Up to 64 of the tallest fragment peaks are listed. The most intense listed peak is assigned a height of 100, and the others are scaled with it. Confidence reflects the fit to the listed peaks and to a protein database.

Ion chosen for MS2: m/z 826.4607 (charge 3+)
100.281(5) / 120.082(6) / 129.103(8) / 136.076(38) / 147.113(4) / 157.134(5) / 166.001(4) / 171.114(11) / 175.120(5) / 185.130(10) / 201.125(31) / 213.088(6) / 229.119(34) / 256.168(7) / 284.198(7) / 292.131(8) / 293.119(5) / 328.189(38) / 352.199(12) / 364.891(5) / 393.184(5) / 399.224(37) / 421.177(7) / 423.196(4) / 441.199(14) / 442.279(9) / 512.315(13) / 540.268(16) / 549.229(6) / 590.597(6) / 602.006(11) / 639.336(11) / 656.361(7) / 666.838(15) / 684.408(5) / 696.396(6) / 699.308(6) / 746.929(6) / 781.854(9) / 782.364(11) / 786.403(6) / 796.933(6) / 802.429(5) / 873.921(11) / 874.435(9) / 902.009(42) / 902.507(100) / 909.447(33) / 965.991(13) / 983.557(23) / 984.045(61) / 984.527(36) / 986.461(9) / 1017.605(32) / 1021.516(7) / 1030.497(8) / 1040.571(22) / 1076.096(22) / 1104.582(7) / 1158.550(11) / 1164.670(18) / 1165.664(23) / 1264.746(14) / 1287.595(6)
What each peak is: 175.12: y1 +R, 442.28: y4 +PAV, 684.41: y6 +KN, 1017.61: y9 +PVH, 1164.67: y10 +F, 902.01: y16++, 229.12: b2 +DI, 328.19: b3 +V, 399.22: b4 +A, 512.32: b5 +L, 201.13: a2, 284.20: internal-IVA, 441.20: internal-PDVE, 540.27: internal-PDVEV, 639.34: internal-PDVEVV, 120.08: immonium F, 136.08: immonium Y, 1165.66: y10 isotope
First choice: DIVALYPDVEVVFPVHKNPAVR
Conf.: 0.90
Chemical formula: C116H181N29O31
Theoretical neutral mass: 2476.3478 Da
Cleavages seen: 10 of 21
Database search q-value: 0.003
Source protein: UDP-N-acetylglucosamine 2-epimerase (non-hydrolyzing) (SAMN02745219_02058, A0A1M6HN96)
Residues: 228-249

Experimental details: The sample is from Desulfofundulus sp. TPOSR. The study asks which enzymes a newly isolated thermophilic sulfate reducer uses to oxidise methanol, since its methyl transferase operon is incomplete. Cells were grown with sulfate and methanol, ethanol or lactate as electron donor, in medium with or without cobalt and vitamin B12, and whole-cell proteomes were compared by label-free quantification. Experimental condition: strain: TPOSR (DSM 110707); genome: GCF_011393055.1; material: cells; treatment: lactate (20 mM) as electron donor; time: mid-exponential phase. Protease for the digest: trypsin. Note that the data were acquired on Orbitrap Exploris 480 with HCD fragmentation.